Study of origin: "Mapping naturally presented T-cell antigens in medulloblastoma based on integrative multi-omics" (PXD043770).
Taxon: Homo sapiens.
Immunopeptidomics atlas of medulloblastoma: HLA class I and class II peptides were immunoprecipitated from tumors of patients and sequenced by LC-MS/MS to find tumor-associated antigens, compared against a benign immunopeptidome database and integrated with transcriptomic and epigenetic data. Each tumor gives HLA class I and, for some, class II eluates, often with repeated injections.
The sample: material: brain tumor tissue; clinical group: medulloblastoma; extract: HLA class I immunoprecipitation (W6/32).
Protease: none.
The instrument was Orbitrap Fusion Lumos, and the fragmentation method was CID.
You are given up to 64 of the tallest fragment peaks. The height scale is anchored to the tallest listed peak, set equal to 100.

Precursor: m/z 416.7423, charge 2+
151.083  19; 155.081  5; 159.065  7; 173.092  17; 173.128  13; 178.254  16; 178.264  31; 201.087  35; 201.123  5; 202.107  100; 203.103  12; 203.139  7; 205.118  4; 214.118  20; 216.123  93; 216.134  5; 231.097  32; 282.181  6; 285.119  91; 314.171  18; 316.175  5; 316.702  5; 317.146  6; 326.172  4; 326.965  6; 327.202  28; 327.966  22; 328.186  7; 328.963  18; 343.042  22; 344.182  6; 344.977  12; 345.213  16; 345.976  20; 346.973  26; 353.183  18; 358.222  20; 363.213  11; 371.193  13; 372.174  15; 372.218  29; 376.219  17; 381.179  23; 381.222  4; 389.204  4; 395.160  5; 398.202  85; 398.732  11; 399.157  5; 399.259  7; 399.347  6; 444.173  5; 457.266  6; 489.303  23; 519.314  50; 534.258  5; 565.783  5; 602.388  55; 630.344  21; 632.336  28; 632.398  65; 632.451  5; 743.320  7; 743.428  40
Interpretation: TELLSKAA
ID confidence: 0.95
Other candidates: none found
Mass error: -0.2 ppm
Matched intensity: 18%
Backbone bonds with an ion: 4 of 7
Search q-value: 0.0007
Source protein: Microtubule-actin cross-linking factor 1, isoforms 6/7 (MACF1, O94854)
Neutral mass: 831.470 Da
Assignments: y4 376.219, y5 489.303, y6 602.388, b2 231.097, b3 344.182, b4 457.266, b7 743.428, b7++ 372.218, b3-H2O 326.172, b6-NH3++ 328.186, b7-H2O++ 363.213, a2 203.103